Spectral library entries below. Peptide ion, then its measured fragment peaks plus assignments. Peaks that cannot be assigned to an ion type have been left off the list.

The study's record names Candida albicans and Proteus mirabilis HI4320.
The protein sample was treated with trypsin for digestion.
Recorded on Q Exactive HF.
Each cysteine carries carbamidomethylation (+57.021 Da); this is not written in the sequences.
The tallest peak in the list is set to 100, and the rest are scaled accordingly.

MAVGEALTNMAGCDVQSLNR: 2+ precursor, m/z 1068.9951
- 159.075,"15" internal GE-CO
- 175.090,"30" a2
- 175.118,"49" y1
- 187.071,"39" internal GE
- 201.086,"26" internal EA
- 203.084,"85" b2
- 258.108,"62" internal GEA
- 286.139,"18" internal VGE
- 289.162,"17" y2
- 302.152,"17" b3
- 333.087,"17" internal GCD
- 357.175,"27" internal AVGE
- 489.277,"36" y4
- 617.335,"37" y5
- 716.407,"100" y6
- 831.430,"20" y7
- 991.454,"19" y8
- 1048.485,"90" y9
- 1119.518,"84" y10
- 1250.557,"46" y11
- 1447.652,"19" y13-H2O
- 1465.652,"82" y13
- 1578.727,"25" y14
Assignment confidence: 99%

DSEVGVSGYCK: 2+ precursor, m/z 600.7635
- 129.103,"96" y1-H2O
- 130.087,"45" y1-NH3
- 133.043,"31" C(cam) immonium
- 136.076,"100" Y immonium
- 147.113,"73" y1
- 175.072,"28" a2
- 185.056,"41" b2-H2O
- 203.066,"24" b2
- 289.131,"18" y2-H2O
- 307.144,"72" y2
- 314.098,"67" b3-H2O
- 332.109,"17" b3
- 470.205,"16" y3
- 527.228,"19" y4
- 614.260,"51" y5
- 770.350,"52" y7
- 869.421,"14" y8
Assignment confidence: 99%

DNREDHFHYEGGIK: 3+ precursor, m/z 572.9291
- 120.081,"60" F immonium
- 129.102,"75" y1-H2O
- 130.086,"98" y1-NH3
- 136.076,"100" Y immonium
- 147.113,"69" y1
- 260.197,"11" y2
- 374.239,"24" y4
- 384.158,"14" b6 2+
- 402.206,"11" y7 2+
- 407.156,"13" internal YEGG
- 503.284,"16" y5
- 515.222,"37" b4
- 630.245,"82" b5
- 666.348,"33" y6
- 767.310,"45" b6
- 803.404,"25" y7
- 886.379,"27" a7
- 914.370,"48" b7
Assignment confidence: 99%

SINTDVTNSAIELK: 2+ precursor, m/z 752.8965
- 129.103,"37" y1-H2O
- 130.086,"21" y1-NH3
- 147.113,"21" y1
- 173.129,"100" a2
- 201.124,"25" b2
- 260.197,"14" y2
- 313.113,"12" internal NTD-H2O
- 331.124,"9" internal NTD
- 371.231,"34" y3-H2O
- 389.240,"15" y3
- 875.478,"28" y8
- 974.546,"18" y9
- 1089.569,"9" y10
Assignment confidence: 99%

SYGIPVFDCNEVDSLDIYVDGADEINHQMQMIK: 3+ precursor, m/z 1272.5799
- 120.081,"5" F immonium
- 129.103,"4" y1-H2O
- 130.086,"5" y1-NH3
- 136.076,"20" Y immonium
- 147.113,"8" y1
- 169.134,"28" internal PV-CO
- 197.129,"25" internal PV
- 201.123,"5" internal SL
- 223.108,"52" a2
- 229.119,"3" internal EV
- 244.093,"5" internal NE
- 251.103,"46" b2
- 260.196,"5" y2
- 277.154,"3" internal IY
- 308.124,"100" b3
- 316.151,"5" internal DSL
- 343.160,"4" internal NEV
- 344.198,"7" internal PVF
- 362.169,"3" internal VFD
- 391.238,"7" y3
- 393.213,"18" a4
- 404.123,"7" internal CNE
- 421.210,"5" b4
- 423.135,"3" internal FDC
- 431.178,"6" internal EVDS
- 459.225,"18" internal PVFD
- 503.192,"4" internal CNEV
- 519.148,"7" internal DCNE
- 519.295,"4" y4
- 650.334,"7" y5
- 778.391,"8" y6
- 915.459,"10" y7
- 1029.496,"9" y8
- 1142.582,"5" y9
- 1386.643,"5" y11
- 1514.709,"13" y13
- 1629.754,"9" y14
- 1891.848,"5" y16
- 2004.935,"3" y17
Assignment confidence: 99%